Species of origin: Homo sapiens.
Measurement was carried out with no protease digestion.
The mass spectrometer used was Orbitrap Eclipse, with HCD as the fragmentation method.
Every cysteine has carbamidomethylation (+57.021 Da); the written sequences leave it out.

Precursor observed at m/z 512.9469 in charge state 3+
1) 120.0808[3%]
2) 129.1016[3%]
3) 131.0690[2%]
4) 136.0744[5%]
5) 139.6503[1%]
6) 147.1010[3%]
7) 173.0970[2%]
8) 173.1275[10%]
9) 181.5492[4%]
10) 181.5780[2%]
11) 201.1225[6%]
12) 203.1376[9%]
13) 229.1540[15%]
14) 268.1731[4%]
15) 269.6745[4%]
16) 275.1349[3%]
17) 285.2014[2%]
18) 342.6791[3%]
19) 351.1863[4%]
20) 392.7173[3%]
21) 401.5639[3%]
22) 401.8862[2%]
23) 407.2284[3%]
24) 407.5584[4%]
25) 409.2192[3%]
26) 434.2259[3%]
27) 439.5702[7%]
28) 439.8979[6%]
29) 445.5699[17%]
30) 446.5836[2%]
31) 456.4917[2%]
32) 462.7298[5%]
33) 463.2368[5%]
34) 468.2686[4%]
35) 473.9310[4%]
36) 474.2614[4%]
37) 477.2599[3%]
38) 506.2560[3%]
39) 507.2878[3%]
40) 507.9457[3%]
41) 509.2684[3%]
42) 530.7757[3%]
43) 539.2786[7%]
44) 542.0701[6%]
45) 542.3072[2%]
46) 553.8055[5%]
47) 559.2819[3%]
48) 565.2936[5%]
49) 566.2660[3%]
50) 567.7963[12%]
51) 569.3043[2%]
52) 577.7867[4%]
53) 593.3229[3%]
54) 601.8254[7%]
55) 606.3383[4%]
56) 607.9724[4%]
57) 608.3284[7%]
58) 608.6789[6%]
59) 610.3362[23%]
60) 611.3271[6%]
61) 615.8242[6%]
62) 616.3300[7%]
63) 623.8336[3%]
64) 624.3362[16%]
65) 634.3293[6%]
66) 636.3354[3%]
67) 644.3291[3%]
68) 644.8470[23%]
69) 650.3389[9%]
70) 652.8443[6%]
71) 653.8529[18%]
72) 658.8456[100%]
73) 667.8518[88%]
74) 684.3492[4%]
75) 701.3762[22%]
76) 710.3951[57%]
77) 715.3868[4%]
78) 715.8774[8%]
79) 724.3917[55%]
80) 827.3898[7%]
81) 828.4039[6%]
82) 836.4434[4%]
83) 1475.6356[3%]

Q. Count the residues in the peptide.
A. A total of 14 residues.

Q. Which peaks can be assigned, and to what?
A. 203.14 y2; 836.44 y8; 285.20 b2; 701.38 b6; 351.19 b6²⁺; 539.28 b9²⁺; 567.80 b10²⁺; 624.34 b11²⁺; 667.85 b12²⁺; 724.39 b13²⁺; 268.17 b2-NH3; 684.35 b6-NH3; 342.68 b6-NH3²⁺; 530.78 b9-NH3²⁺; 559.28 b10-NH3²⁺; 615.82 b11-NH3²⁺; 658.85 b12-H2O²⁺; 715.39 b13-H2O²⁺; 715.88 b13-NH3²⁺; 173.13 int. IS-CO; 201.12 int. IS; 136.07 imm(Y); 616.33 b11-NH3²⁺ iso1

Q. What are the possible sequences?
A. KRLGMDGYRGISLA (confident)

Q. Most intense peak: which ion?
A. The signal at m/z 658.8456 is annotated b12-H2O²⁺: the first 12 residues (KRLGMDGYRGIS), charge 2+ after loss of water.